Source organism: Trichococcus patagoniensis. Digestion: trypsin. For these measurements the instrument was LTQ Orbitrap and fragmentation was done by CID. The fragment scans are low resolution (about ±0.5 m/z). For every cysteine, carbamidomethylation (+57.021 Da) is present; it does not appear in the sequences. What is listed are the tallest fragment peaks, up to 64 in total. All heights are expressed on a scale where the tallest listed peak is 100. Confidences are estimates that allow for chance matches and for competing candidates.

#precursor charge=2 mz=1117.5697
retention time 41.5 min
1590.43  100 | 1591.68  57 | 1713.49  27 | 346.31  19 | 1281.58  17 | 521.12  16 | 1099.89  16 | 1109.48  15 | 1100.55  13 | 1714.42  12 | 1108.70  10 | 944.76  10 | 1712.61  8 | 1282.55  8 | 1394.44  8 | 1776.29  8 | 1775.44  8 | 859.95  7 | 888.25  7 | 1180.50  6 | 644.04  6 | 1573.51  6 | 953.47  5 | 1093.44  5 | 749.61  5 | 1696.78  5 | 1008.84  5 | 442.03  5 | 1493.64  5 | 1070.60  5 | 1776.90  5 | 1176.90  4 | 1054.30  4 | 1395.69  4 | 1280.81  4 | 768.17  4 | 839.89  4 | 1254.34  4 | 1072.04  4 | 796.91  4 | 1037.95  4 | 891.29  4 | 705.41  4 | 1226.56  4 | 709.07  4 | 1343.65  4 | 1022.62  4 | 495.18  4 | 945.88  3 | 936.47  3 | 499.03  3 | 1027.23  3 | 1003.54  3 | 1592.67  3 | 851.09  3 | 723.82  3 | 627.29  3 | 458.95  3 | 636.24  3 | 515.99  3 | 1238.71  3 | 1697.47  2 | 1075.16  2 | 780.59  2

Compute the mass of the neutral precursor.
2233.125 Da, found by subtracting 1.00728 from the m/z and multiplying the difference by 2.

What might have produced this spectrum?
CNALGKPVITATQMLDSMQR
Confidence: 99%

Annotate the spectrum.
1590.43 [y14], 346.31 [b3], 1281.58 [y11], 521.12 [y4], 1109.48 [y9], 1108.70 [precursor-H2O++], 944.76 [y17++], 1282.55 [y11 iso1], 859.95 [y15++], 1180.50 [y10], 953.47 [b9], 1696.78 [b16-NH3], 442.03 [b4-NH3], 1493.64 [y13], 1226.56 [b12], 936.47 [b9-NH3], 499.03 [b5-NH3], 627.29 [b6-NH3], 636.24 [y5], 515.99 [b5]

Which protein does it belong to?
Pyruvate kinase (C8U37_10753, A0A2T5ILI6), residues 267 to 286.

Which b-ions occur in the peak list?
b3, b5, b9 and b12.

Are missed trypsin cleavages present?
No missed cleavages.